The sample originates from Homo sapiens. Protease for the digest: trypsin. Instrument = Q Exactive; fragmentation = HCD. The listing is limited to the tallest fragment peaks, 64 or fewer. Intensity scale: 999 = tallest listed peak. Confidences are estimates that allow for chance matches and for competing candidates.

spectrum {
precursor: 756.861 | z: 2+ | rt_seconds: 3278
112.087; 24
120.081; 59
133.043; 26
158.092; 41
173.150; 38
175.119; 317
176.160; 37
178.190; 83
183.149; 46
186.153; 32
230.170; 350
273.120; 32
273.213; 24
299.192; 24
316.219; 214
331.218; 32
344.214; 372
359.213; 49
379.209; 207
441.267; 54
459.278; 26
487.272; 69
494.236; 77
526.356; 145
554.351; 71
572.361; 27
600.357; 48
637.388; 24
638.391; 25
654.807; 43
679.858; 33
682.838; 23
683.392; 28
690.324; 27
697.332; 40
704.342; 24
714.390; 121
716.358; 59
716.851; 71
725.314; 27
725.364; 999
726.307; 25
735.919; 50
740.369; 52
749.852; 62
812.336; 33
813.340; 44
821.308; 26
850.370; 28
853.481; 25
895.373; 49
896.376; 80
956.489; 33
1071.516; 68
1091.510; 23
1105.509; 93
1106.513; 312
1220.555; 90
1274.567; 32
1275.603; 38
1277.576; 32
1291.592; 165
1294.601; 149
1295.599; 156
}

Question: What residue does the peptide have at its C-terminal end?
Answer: The residue is arginine (R).

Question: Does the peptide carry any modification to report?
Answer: Yes. On the peptide: a TMT 6/10/11-plex tag on the N-terminus, oxidation on M4 and carbamidomethylation on C7.

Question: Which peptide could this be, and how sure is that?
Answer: {"[TMT6plex]-NPIM[Oxidation]SQC[Carbamidomethyl]FDR": "99%"}

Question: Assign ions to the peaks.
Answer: {"immonium R-NH3": 112.087, "immonium F": 120.081, "immonium C(cam)": 133.043, "y1-NH3": 158.092, "y1": 175.119, "tag ion": 230.170, "y2-NH3": 273.120, "a1": 316.219, "b1": 344.214, "b2": 441.267, "a3": 526.356, "b3": 554.351, "b4-CH4SO": 637.388, "y6": 812.336, "y7-CH4SO": 895.373, "y9-CH4SO": 1105.509}

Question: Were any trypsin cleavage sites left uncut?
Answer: It has none.

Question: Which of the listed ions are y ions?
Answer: y1 and y6.

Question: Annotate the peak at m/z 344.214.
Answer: What appears at m/z 344.214 is b1, namely the first residue (N), charge 1+.